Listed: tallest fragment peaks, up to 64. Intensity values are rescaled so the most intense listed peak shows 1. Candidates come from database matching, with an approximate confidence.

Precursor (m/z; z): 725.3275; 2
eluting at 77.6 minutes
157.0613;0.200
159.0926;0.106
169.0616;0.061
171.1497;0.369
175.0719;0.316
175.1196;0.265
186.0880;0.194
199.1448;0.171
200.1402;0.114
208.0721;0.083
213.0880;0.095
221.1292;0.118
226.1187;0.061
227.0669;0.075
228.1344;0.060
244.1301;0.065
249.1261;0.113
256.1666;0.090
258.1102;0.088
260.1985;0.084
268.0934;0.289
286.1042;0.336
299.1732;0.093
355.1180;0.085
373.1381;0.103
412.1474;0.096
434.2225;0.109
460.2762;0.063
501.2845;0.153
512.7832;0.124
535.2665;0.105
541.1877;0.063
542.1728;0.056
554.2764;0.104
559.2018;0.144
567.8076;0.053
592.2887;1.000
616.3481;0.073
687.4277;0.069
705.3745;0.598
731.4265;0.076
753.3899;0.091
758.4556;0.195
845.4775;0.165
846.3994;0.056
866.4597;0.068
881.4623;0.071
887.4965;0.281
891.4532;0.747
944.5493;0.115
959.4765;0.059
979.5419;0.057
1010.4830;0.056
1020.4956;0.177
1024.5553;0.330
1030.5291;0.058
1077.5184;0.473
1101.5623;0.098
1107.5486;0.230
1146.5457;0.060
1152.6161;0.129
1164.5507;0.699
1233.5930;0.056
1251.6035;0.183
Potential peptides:
- (+42.01)-DQSGEWLGTC(+57.02)VR: likely
Observed mass: 1448.640 Da
Annotated peaks: {"175.12": "y1 +R", "434.22": "y3 +C(+57.02)V", "535.27": "y4 +T", "592.29": "y5 +G", "705.37": "y6 +L", "891.45": "y7 +W", "1020.50": "y8 +E", "1077.52": "y9 +G", "1164.55": "y10 +S", "286.10": "b2 +(+42.01)-DQ", "373.14": "b3 +S", "559.20": "b5 +GE", "1146.55": "y10-H2O", "268.09": "b2-H2O", "412.15": "b4-H2O", "541.19": "b5-H2O", "542.17": "b5-NH3", "258.11": "a2", "159.09": "imm(W)"}

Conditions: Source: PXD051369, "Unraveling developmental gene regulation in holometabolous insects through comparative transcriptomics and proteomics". The sample was obtained from Bombyx mori. Conditions of this sample: material: whole animal; time: pupa, day 3 post-pupation; stage: pupa. The proteins had been digested by trypsin. Acquisition details: instrument Orbitrap Exploris 480, fragmentation HCD.